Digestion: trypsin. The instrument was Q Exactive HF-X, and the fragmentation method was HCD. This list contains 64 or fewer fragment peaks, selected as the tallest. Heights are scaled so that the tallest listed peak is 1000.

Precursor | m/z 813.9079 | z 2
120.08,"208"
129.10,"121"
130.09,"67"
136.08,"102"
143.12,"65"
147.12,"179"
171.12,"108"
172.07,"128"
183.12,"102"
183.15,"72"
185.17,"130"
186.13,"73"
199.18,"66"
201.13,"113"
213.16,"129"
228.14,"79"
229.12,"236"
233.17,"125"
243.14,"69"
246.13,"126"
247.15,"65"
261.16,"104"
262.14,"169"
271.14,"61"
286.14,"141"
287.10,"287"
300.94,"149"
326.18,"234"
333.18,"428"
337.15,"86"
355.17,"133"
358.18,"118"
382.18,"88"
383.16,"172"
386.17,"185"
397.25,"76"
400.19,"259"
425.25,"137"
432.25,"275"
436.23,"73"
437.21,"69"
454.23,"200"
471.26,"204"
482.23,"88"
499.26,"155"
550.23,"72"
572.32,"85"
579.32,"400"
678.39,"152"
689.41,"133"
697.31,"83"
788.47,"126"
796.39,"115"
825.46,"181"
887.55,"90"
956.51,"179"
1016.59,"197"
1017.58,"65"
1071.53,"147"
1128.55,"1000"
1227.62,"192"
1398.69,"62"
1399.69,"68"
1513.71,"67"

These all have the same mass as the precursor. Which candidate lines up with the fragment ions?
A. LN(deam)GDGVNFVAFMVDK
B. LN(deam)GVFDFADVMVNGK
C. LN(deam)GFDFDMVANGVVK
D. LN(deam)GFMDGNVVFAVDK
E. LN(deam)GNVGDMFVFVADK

Choice E, LN(deam)GNVGDMFVFVADK. Matched b and y ions: 7 for A, 5 for B, 5 for C, 9 for D and 17 for E.

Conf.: 0.98
Marked peaks: imm. F at 120.08, y1-H2O at 129.10, y1-NH3 at 130.09, internal VA-CO at 143.12, y1 at 147.12, internal VA at 171.12, internal GN at 172.07, a2 at 201.13, b2 at 229.12, internal FV at 247.15, y2 at 262.14, internal GNV at 271.14, b3 at 286.14, internal N(deam)GN at 287.10, y3 at 333.18, b4-H2O at 382.18, b4-NH3 at 383.16, internal N(deam)GNV at 386.17, b4 at 400.19, y4 at 432.25, a5 at 471.26, b5-NH3 at 482.23, b5 at 499.26, y5 at 579.32, y6 at 678.39, y7 at 825.46, y8 at 956.51, y9 at 1071.53, y10 at 1128.55, y11 at 1227.62, y13 at 1398.69, y13 13C at 1399.69, y14 at 1513.71